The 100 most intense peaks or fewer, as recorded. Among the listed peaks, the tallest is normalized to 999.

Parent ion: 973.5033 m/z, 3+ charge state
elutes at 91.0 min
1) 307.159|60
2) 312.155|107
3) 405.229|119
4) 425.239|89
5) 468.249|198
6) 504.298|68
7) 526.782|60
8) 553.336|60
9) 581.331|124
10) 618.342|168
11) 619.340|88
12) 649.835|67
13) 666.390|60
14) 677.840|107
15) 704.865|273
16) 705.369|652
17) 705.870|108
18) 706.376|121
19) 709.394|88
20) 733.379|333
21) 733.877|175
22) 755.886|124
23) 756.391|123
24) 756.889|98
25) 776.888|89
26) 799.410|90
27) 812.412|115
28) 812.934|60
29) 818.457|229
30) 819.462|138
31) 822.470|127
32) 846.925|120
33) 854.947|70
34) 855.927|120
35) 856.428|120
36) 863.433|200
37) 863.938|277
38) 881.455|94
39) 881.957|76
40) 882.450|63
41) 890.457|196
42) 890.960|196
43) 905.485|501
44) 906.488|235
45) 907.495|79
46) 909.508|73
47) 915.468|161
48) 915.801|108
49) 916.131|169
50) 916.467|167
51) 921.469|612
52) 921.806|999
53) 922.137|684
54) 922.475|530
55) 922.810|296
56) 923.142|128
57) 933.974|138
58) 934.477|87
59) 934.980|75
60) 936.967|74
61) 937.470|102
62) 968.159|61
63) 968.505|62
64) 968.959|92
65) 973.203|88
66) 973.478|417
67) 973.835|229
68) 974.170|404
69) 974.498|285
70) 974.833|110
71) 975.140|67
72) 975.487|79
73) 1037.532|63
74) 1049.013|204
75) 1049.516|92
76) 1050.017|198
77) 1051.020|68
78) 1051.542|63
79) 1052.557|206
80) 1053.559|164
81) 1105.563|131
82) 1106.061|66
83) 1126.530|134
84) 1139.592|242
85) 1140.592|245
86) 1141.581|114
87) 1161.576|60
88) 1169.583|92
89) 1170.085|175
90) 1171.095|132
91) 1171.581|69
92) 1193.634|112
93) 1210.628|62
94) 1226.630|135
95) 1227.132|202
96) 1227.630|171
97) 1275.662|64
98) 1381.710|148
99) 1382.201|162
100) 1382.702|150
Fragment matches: y3 +VMR = 405.229, y4 +V = 504.298, y5 +N = 618.342, y6 +S = 705.369, y7 +L = 818.457, y8 +S = 905.485, y9 +F = 1052.557, y9^2 = 526.782, y10 +S = 1139.592, y11 +A = 1210.628, y13^2 +PT = 704.865, y14^2 +G = 733.379, y16^2 +PY = 863.433, y17^2 +F = 936.967, y19^2 +SH = 1049.013, y20^2 +I = 1105.563, y21^2 +Q = 1169.583, y23^2 +VI = 1275.662, y25^2 +PD = 1381.710, y25^3 = 921.469, b5 = 468.249, b6 +I = 581.331, b7 +Q = 709.394, b8 +I = 822.470, b9 +S = 909.508, b11 +HF = 1193.634, b14^2 +PYG = 755.886, b16^2 +PT = 854.947, b17^2 +A = 890.457, b18^2 +S = 933.974, b17-H2O^2 = 881.455, a6 = 553.336, VPD internal = 312.155, PDVI internal = 425.239, y5 13C = 619.340, y6 13C = 706.376, y14^2 13C = 733.877, b14^2 13C = 756.391, b14^2 13C2 = 756.889, y7 13C = 819.462, y16^2 13C = 863.938, b17-H2O^2 13C = 881.957, b17^2 13C = 890.960, y8 13C = 906.488, y8 13C2 = 907.495, y25^3 13C = 921.806, y25^3 13C2 = 922.137, y25^3 13C3 = 922.475, b18^2 13C = 934.477, b18^2 13C2 = 934.980, y17^2 13C = 937.470, y19^2 13C = 1049.516, y19^2 13C2 = 1050.017, y9 13C = 1053.559, y20^2 13C = 1106.061, y10 13C = 1140.592, y21^2 13C = 1170.085, y25^2 13C = 1382.201, y25^2 13C2 = 1382.702
ID: GVPDVIQISHFPYGPTASFSLSNVVMR
Match confidence: 0.99
Modifications: none; Monoisotopic mass: 2917.4796 Da; Mass error: +2.9 ppm; Explained intensity: 68%; Cleavages seen: 20 of 26; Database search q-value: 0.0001; Neutral mass: 2917.488 Da

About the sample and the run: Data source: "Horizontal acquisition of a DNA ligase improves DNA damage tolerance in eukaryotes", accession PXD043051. Sample source (organism): Adineta vaga. Sample conditions: material: whole animal soluble protein extract. Protease: trypsin. Mass spectrometer: timsTOF Pro.